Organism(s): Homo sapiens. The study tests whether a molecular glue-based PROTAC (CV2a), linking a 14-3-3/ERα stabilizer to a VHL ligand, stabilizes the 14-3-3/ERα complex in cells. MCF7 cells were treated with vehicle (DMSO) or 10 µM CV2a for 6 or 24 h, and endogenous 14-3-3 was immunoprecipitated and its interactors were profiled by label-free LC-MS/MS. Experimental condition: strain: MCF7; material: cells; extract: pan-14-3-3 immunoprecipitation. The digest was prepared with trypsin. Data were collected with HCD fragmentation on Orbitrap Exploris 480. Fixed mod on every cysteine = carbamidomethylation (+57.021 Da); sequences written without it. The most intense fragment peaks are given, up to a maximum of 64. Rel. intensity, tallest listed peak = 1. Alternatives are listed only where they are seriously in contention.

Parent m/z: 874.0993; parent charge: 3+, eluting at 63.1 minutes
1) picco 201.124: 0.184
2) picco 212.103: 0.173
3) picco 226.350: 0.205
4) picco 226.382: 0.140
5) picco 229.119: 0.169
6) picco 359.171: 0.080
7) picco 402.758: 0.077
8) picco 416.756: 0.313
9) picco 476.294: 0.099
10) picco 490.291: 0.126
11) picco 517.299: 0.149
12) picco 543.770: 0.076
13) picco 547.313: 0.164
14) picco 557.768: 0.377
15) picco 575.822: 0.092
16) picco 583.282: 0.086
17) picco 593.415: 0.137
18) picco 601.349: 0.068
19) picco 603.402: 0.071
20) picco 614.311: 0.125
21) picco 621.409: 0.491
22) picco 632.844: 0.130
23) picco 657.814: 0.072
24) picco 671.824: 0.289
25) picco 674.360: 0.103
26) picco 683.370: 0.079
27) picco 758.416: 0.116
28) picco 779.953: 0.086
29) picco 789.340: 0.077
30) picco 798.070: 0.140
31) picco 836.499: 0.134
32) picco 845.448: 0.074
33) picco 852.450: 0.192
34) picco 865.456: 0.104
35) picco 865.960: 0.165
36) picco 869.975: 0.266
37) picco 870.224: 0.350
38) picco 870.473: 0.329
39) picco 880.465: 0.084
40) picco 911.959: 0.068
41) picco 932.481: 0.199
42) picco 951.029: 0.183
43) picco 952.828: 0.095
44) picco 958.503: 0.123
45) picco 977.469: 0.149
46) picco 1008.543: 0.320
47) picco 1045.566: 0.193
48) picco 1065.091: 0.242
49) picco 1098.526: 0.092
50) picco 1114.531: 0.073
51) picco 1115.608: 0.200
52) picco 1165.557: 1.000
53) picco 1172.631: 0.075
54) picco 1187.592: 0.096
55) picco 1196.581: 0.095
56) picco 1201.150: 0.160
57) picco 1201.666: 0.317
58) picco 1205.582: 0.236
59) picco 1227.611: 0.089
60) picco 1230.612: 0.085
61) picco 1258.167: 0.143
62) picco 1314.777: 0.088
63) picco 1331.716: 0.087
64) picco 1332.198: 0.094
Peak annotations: 201.124 -> a2 | 229.119 -> b2 | 359.171 -> int PNF | 583.282 -> y10(2+) | 671.824 -> b13(2+) | 1098.526 -> y20(2+) | 1165.557 -> y10 | 1196.581 -> y22(2+) | 1205.582 -> b12
Best hit: VEPVGHADTGLEHIPNFSLDDMVK - possible, 60%